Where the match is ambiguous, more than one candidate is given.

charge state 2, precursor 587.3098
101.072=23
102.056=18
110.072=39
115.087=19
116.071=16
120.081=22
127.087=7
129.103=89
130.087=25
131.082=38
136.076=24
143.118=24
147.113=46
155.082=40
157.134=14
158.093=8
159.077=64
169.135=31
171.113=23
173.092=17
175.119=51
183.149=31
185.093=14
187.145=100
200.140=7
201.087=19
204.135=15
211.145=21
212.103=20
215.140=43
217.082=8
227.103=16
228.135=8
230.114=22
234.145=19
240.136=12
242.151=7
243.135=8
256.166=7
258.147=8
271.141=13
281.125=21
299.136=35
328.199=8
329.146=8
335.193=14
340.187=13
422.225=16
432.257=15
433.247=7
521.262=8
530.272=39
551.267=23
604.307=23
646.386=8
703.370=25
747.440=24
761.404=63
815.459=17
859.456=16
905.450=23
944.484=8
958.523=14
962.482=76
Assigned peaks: 147.113: y1 +K; 815.459: y8; 159.077: b2 +SA; 230.114: b3 +A; 129.103: y1-H2O; 130.087: y1-NH3; 212.103: b3-H2O; 131.082: a2; 102.056: imm E
Rank 1: SAAENLDAAAIK (0.90)
Modified residues: none; Elemental formula: C49H84N14O19; Error: +1.1 ppm; Explained intensity: 22%; Backbone bonds with an ion: 4 of 11; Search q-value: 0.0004; From protein: Uncharacterized mitochondrial protein urf-N (urf-N, Q35142); Measured neutral mass: 1172.605 Da; Stretches of unproven order: S1-A2, N5-I11

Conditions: Taxon: Neurospora crassa. Sample details: strain: FGSC 2489; genotype: wild type; medium: Vogel's salts, pre-grown on 2% sucrose; treatment: cellobiose; dose: 0.5%; time: 2 minute. Enzymatic digestion was performed using trypsin. Spectra were acquired on Q Exactive.